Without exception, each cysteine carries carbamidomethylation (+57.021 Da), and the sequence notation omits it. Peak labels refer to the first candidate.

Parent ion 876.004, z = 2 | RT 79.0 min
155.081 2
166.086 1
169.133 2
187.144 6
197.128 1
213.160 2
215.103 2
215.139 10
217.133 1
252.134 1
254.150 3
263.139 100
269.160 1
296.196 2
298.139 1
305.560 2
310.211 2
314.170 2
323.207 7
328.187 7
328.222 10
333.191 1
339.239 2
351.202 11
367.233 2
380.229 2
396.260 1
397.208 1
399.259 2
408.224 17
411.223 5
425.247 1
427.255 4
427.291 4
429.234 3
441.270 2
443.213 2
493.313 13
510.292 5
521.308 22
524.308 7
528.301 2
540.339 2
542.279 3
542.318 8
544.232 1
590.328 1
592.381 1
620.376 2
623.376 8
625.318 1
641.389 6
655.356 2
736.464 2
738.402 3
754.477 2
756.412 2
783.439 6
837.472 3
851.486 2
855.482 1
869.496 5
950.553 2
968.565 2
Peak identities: y1 = 166.086 | y2 = 263.139 | y8 = 783.439 | b2 = 215.139 | b3 = 328.222 | b4 = 427.291 | b5 = 542.318 | b6 = 641.389 | b7 = 754.477 | b8 = 869.496 | b9 = 968.565 | b2-H2O = 197.128 | b3-H2O = 310.211 | b5-H2O = 524.308 | b6-H2O = 623.376 | b7-H2O = 736.464 | b8-H2O = 851.486 | b9-H2O = 950.553 | a2 = 187.144 | int. PG = 155.081 | int. IV = 213.160 | int. VD = 215.103 | int. PGP = 252.134 | int. VPG = 254.150 | int. VDV = 314.170 | int. IVD = 328.187 | int. VPGP = 351.202 | int. PVGI = 367.233 | int. PGPVG = 408.224 | int. IVDV = 427.255 | int. IIVD = 441.270 | int. DVLD = 443.213 | int. PGPVGI = 521.308
Sequences that fit:
  TIIVDVLDVPGPVGIPF | 0.99
PTMs: none
Elemental formula: C84H135N17O23
Share of listed intensity explained: 77%
Protein's organism: Mus musculus
Observed mass: 1749.993 Da
Specificity: one end was not made by the enzyme
Stretches of unproven order: T1-I2, P10-I15

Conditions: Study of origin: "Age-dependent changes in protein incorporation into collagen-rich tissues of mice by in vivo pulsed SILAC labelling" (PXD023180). Organism: Mus musculus. The sample: treatment: pulsed SILAC heavy lysine diet. Proteins were digested with trypsin. MS/MS fragmentation: HCD.